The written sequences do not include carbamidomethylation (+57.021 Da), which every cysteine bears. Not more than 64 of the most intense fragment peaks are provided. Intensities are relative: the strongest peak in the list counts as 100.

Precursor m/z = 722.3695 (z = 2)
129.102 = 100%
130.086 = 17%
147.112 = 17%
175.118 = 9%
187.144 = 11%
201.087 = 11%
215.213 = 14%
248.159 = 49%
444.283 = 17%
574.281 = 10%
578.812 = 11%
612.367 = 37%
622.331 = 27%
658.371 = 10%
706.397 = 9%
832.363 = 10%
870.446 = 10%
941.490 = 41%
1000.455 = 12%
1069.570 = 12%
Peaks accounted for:
- 147.11: y1
- 248.16: y2
- 444.28: y4
- 612.37: y6
- 870.45: y8
- 941.49: y9
- 1069.57: y10
- 578.81: y11 2+
- 622.33: y12 2+
- 201.09: b2
- 574.28: b6
- 832.36: b8
- 1000.46: b10
- 129.10: y1-H2O
- 130.09: y1-NH3
Ranking:
1) AESSKAEEPAPVTK: firm, 99%
Modified residues: none; Chemical formula: C61H102N16O24; Matched intensity: 88%; Bonds covered: 9 of 13; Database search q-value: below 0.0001; From protein: Uncharacterized protein (A0A7M7IMA8); Protein positions: 505-518; Order not fixed by the main ion series: A1-E2, P9-A10, P11-V12

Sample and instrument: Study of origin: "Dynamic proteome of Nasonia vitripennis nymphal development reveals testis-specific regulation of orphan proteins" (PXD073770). The sample originates from Nasonia vitripennis. Proteins were subjected to digestion with trypsin. What were the spectra measured on? Q Exactive HF.